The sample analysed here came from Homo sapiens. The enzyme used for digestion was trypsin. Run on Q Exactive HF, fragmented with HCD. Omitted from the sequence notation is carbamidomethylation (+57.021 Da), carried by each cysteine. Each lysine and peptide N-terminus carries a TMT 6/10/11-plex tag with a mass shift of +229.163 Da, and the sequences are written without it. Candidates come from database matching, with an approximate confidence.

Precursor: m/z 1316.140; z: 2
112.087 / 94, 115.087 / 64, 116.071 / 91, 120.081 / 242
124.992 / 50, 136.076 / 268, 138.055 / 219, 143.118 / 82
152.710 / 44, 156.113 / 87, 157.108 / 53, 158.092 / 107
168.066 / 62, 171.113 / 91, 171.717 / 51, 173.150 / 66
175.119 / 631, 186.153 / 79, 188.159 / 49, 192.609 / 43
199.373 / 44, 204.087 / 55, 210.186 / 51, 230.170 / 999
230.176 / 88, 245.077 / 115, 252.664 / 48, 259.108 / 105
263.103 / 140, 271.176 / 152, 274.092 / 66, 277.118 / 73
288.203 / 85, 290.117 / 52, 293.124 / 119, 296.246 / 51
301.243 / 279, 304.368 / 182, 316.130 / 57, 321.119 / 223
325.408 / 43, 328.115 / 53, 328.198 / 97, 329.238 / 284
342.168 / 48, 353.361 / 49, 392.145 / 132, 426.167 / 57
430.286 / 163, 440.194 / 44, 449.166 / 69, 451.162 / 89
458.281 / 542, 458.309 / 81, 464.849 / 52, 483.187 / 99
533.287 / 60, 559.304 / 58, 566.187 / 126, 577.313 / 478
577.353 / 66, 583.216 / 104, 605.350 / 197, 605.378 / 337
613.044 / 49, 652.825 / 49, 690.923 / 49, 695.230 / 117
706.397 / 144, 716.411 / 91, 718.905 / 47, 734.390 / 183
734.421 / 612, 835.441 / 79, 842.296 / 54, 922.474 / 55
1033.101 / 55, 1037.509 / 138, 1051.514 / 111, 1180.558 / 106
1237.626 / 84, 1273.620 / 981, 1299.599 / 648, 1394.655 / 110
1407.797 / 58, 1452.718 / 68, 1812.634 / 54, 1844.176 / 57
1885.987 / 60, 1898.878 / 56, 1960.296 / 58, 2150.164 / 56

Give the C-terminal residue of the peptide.
Arginine (R)

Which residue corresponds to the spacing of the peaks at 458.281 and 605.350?
gap=147.069; residue=phenylalanine (F); residue mass=147.068

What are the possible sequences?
{"VEFETSEEVDVTPTFDTMGLR": "very strong"}

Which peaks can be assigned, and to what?
175.119 [y1] | 288.203 [y2] | 577.313 [y5] | 1037.509 [y9] | 1237.626 [y11] | 329.238 [b1] | 458.281 [b2] | 605.350 [b3] | 734.390 [b4] | 835.441 [b5] | 922.474 [b6] | 1051.514 [b7] | 1180.558 [b8] | 1394.655 [b10] | 157.108 [y1-H2O] | 158.092 [y1-NH3] | 271.176 [y2-NH3] | 328.198 [y3-NH3] | 559.304 [y5-H2O] | 301.243 [a1] | 430.286 [a2] | 577.353 [a3] | 706.397 [a4] | 290.117 [int(TMG)] | 112.087 [imm(R-NH3)] | 120.081 [imm(F)] | 230.170 [cleaved tag]

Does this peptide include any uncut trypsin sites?
Missed sites: 0.

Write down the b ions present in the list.
b1, b2, b3, b4, b5, b6, b7, b8 and b10.

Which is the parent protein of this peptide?
Eukaryotic initiation factor 4A-III (EIF4A3, P38919), residues 26 to 46.